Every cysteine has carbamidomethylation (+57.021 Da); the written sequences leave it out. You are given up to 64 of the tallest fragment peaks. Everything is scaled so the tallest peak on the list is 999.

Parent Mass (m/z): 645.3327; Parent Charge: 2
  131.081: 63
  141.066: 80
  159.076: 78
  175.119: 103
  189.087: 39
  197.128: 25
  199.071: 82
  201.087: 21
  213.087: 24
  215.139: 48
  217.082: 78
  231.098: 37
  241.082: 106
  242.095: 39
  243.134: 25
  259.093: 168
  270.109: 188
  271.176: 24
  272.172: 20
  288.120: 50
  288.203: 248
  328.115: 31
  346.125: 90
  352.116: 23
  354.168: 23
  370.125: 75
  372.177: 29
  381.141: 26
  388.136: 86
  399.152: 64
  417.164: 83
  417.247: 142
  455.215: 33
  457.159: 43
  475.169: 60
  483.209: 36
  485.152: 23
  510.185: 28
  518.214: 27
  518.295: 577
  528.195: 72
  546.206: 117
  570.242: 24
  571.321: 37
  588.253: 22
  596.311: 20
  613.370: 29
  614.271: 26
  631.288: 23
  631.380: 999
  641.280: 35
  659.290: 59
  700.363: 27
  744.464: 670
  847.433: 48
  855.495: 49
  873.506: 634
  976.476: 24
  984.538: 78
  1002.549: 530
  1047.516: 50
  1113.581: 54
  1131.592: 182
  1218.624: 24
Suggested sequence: ASEEEILTEIR, 99%
Modified residues: none | Precursor error: -0.2 ppm | Explained intensity: 91% | Backbone bonds with an ion: 10 of 10 | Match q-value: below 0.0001 | Protein: ATP synthase subunit alpha (atpA, P9WPU7) | Protein positions: 477-487 | Species: Mycobacterium tuberculosis
Assigned peaks: y5 (631.380), y6 (744.464), y7 (873.506), y4 (518.295), y8 (1002.549), y2 (288.203), b3-18 (270.109), y9 (1131.592), EE internal (259.093), y3 (417.247), b5 (546.206), EE-18 internal (241.082), y1 (175.119), SEE internal (346.125), EEE internal (388.136), b4 (417.164), SE-18 internal (199.071), b2-18 (141.066), SE internal (217.082), y8-18 (984.538), b2 (159.076), EEE-18 internal (370.125), b5-18 (528.195), b4-18 (399.152), a2 (131.081), SEEE internal (475.169), b6 (659.290), y9-18 (1113.581), b3 (288.120), y7-18 (855.495), LT internal (215.139), SE-28 internal (189.087), TE internal (231.098), b6-18 (641.280), SEE-18 internal (328.115), y5-18 (613.370), EEI internal (372.177), a5 (518.214), LT-18 internal (197.128), TE-18 internal (213.087), y10 (1218.624), y2-17 (271.176), EEI-18 internal (354.168)
Probably mixed in: ELAEFEGELPR, charge 2, m/z 645.32; its peaks: b2 (243.134), y2 (272.172), y5 (571.321), y6 (700.363), y7 (847.433), y8 (976.476), y9 (1047.516)

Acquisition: The sample derives from Mycobacterium tuberculosis H37Rv. Enzymatic digestion was performed using trypsin. What were the spectra measured on? Orbitrap Eclipse.